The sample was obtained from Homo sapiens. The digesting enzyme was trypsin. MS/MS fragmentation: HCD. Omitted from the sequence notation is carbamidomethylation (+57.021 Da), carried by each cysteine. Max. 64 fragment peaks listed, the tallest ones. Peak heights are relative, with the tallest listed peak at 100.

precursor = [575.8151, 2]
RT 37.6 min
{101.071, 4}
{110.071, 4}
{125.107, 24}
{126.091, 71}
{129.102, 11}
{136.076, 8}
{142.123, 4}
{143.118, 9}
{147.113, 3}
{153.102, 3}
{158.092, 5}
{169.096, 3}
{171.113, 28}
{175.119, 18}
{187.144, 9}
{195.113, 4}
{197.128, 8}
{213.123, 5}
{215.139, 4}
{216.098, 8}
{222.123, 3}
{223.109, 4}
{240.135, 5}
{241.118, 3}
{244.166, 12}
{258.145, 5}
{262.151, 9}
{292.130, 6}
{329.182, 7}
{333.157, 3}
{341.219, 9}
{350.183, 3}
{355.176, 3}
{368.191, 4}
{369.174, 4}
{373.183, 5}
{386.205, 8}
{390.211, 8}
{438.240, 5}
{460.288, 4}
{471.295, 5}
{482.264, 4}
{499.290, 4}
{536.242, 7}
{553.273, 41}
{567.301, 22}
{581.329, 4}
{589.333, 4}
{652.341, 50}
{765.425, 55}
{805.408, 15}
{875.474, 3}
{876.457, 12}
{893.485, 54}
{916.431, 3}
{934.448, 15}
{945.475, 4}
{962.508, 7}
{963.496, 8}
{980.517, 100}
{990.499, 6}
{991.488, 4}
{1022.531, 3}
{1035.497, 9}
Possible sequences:
* [Acetyl]-KSQLVYQSR: secure, 99%
Molecular formula: C50H83N15O16
Share of listed intensity explained: 68%
Backbone bonds with an ion: 8 of 8
Protein: Galectin-3-binding protein (LGALS3BP, Q08380)
Protein positions: 427-435
Protein's organism: Homo sapiens
Stretches of unproven order: none
Assignments:
- 175.119: y1
- 262.151: y2
- 390.211: y3
- 553.273: y4
- 652.341: y5
- 765.425: y6
- 893.485: y7
- 980.517: y8
- 171.113: b1
- 258.145: b2
- 386.205: b3
- 499.290: b4
- 158.092: y1-17
- 373.183: y3-17
- 536.242: y4-17
- 875.474: y7-18
- 876.457: y7-17
- 438.240: y7-18^2
- 962.508: y8-18
- 963.496: y8-17
- 240.135: b2-18
- 241.118: b2-17
- 368.191: b3-18
- 369.174: b3-17
- 482.264: b4-17
- 581.329: b5-17
- 143.118: a1
- 471.295: a4
- 567.301: precursor-17^2
- 216.098: SQ internal
- 292.130: YQ internal
- 329.182: SQL internal
- 341.219: QLV internal
- 101.071: immonium Q
- 136.076: immonium Y